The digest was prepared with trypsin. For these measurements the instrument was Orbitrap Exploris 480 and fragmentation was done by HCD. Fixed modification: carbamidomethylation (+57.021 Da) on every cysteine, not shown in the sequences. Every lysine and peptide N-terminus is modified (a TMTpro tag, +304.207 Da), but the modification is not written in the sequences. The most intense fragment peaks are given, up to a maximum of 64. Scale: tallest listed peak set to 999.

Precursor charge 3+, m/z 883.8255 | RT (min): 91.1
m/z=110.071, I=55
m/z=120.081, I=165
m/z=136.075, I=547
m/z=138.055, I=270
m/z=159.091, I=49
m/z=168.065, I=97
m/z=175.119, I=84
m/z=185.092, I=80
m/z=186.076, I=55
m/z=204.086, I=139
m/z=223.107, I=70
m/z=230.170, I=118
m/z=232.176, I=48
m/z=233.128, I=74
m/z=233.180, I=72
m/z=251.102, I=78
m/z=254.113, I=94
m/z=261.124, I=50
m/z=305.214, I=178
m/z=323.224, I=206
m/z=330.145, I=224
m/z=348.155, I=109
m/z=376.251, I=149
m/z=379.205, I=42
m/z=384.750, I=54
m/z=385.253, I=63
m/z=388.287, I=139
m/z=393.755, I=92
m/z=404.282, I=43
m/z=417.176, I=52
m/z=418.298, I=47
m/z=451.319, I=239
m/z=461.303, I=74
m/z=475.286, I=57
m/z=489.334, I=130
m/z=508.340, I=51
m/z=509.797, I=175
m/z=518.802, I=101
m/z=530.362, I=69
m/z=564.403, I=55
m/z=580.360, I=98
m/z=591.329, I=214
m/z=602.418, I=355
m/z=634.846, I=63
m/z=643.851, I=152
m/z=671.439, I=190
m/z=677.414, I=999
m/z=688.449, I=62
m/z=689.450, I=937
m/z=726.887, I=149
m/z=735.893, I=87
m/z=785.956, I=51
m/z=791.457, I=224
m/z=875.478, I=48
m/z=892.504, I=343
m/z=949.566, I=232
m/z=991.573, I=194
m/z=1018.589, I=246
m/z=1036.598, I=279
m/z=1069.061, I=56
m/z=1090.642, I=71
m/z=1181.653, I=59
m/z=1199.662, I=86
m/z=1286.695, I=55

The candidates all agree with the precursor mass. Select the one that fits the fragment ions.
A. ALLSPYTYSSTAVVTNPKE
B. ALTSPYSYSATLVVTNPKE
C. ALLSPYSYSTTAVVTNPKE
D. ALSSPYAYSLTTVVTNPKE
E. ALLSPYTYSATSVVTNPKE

Option C: ALLSPYSYSTTAVVTNPKE.

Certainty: confident, 99%
Peak assignments:
  136.075 immonium Y
  185.092 internal-SP
  223.107 internal-YS-CO
  233.128 internal-PY-CO
  251.102 internal-YS
  261.124 internal-PY
  305.214 cleaved tag
  330.145 internal-SPY-H2O
  348.155 internal-SPY
  376.251 b1
  489.334 b2
  530.362 internal-PK
  580.360 y2
  602.418 b3
  671.439 b4-H2O
  677.414 y3
  689.450 b4
  791.457 y4
  875.478 y5-NH3
  892.504 y5
  949.566 b6
  991.573 y6
  1018.589 b7-H2O
  1036.598 b7
  1090.642 y7
  1181.653 b8-H2O
  1199.662 b8
  1286.695 b9